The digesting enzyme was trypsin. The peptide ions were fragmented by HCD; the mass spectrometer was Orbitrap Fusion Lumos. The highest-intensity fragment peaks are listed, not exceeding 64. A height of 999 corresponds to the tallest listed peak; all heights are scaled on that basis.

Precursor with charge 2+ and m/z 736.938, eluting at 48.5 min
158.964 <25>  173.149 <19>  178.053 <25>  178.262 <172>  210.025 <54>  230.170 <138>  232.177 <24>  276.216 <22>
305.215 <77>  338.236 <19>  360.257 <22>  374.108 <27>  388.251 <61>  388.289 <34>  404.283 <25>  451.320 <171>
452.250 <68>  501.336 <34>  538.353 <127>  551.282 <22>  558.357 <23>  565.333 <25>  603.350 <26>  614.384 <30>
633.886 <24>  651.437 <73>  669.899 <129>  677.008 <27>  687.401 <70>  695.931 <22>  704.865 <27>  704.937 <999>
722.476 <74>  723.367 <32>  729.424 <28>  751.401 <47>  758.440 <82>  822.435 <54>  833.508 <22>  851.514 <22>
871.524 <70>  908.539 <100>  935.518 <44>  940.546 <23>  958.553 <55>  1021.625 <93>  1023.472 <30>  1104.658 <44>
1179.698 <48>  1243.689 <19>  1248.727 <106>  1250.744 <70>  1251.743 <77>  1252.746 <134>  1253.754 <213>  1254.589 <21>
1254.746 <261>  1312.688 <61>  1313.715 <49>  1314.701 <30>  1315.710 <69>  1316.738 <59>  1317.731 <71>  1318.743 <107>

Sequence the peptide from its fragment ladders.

With a charge of 2+, the precursor at m/z 736.938 amounts to 1471.861 Da as a neutral molecule.

y series, reading in from the C-terminus, initial value water plus a proton (19.018):
y1 451.320: +432.302 = K(+304.21)
y2 538.353: +87.033 = S
y3 651.437: +113.084 = L/I
y4 722.476: +71.039 = A
y5 851.514: +129.038 = E
y6 908.539: +57.025 = G
y7 1021.625: +113.086 = L/I
Gap between the last y ion and the whole peptide (MH+): 451.24 = M(+15.99) with the terminal +304.21

With a proton (1.007) as the starting point, the b ladder from the N-terminus reads:
b1 452.250: +451.243 = M(+15.99) with the terminal +304.21
b2 565.333: +113.083 = L/I
b? 751.401: +186.068 = tentatively W, or A + D, or E + G, order unknown
b? 822.435: +71.034 = A
b? 935.518: +113.083 = L/I
What is left from the last b ion to MH+ less water: 519.34 = tentatively K(+304.21) + S, order unknown

The peptide in the match is (+304.21)-M(+15.99)LGEALSK(+304.21), at 1471.857 Da by calculation. The ladders do not distinguish L from I.

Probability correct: 99%
Annotation: 451.320 (y1) | 538.353 (y2) | 651.437 (y3) | 722.476 (y4) | 851.514 (y5) | 908.539 (y6) | 1021.625 (y7) | 452.250 (b1) | 565.333 (b2) | 751.401 (b4) | 822.435 (b5) | 935.518 (b6) | 833.508 (y5-18) | 501.336 (b2-64) | 558.357 (b3-64) | 687.401 (b4-64) | 758.440 (b5-64) | 871.524 (b6-64) | 958.553 (b7-64) | 704.937 (prec-64^2+) | 305.215 (tag ion)